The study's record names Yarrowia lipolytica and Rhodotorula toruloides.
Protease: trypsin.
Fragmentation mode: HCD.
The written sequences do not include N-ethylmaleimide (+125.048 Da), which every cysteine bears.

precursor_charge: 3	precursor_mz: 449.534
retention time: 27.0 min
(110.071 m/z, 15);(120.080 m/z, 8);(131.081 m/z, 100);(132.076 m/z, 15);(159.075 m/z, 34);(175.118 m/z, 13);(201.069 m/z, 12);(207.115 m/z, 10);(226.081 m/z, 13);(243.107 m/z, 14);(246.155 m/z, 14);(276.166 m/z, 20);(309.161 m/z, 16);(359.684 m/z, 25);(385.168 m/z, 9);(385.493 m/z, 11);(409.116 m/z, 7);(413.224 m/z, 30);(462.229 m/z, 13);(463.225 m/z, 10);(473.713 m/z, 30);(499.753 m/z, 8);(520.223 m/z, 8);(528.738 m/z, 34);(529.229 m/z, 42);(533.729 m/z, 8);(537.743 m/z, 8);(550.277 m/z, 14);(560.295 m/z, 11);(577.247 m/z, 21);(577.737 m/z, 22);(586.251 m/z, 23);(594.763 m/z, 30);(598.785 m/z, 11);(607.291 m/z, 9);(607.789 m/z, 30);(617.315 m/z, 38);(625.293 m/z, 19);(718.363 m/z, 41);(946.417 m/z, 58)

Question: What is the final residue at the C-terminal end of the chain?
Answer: Arginine, R.

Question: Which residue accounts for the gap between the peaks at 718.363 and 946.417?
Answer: Delta = 228.054; match: cysteine (C) with N-ethylmaleimide (residue mass 228.057).

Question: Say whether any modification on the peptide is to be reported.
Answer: None.

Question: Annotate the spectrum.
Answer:
mz,ion
110.07,immonium H
120.08,immonium F
131.08,a2
159.08,b2
175.12,y1
207.12,y3^2+
243.11,internal NQ
276.17,y2
309.16,y5^2+
359.68,y6^2+
413.22,y3
473.71,y7^2+
528.74,y8-18^2+
529.23,y8-17^2+
537.74,y8^2+
560.30,y4
577.74,b10-18^2+
586.25,y9-17^2+
594.76,y9^2+
617.32,y5
718.36,y6
946.42,y7

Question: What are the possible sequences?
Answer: SANQCTGFHTR
Conf.: 0.99

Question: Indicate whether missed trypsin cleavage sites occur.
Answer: No missed cleavages.

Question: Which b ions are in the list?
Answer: b2.

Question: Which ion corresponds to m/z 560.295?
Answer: You are looking at y4 at m/z 560.295, which corresponds to the last 4 residues (FHTR), charge 1+.

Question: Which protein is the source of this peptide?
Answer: RHTO0S09e07470g1_1 (RHTO0S_09e07470g, A0A061B4D8, Rhodotorula toruloides), residues 318 to 328; it is shared, with other genes numbering 5.